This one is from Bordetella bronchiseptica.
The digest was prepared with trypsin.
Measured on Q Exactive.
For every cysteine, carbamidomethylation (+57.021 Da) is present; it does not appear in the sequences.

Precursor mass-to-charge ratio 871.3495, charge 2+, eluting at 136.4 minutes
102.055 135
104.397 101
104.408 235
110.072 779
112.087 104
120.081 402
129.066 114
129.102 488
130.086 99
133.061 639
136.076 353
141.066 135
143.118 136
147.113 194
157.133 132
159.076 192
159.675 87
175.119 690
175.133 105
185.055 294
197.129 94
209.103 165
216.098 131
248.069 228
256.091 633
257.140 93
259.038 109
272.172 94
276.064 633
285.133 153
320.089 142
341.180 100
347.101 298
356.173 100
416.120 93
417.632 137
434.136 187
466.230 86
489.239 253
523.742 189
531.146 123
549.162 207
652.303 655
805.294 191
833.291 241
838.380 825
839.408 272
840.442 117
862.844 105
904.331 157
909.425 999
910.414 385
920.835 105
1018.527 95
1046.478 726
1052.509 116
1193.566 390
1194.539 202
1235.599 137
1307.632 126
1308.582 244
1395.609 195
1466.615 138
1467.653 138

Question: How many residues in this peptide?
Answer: 14 residues.

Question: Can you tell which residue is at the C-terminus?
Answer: R, that is, arginine.

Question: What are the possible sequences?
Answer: DCASDFHAWYNAER - probable, 90%

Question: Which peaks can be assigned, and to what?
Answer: 102.055: immonium E | 110.072: immonium H | 112.087: immonium R-NH3 | 120.081: immonium F | 136.076: immonium Y | 141.066: int. AS-H2O | 159.076: int. AS | 175.119: y1 | 209.103: int. HA | 248.069: a2 | 257.140: int. FH-CO | 276.064: b2 | 285.133: int. FH | 347.101: b3 | 356.173: int. FHA | 416.120: b4-H2O | 434.136: b4 | 489.239: y4 | 523.742: y8(2+) | 531.146: b5-H2O | 549.162: b5 | 652.303: y5 | 805.294: a7 | 833.291: b7 | 838.380: y6 | 862.844: prec-NH3(2+) | 904.331: b8 | 909.425: y7 | 1046.478: y8 | 1193.566: y9 | 1308.582: y10 | 1395.609: y11

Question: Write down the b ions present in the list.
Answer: b2, b3, b4, b5, b7 and b8.

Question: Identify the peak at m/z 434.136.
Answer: Ion: b4. m/z: 434.136. Corresponds to the first 4 residues (DCAS), charge 1+.

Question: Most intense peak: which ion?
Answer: It is y7 at m/z 909.425: the last 7 residues (AWYNAER), charge 1+.

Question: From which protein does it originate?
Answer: Arginine--tRNA ligase (argS, Q7WDQ0), residues 510 to 523.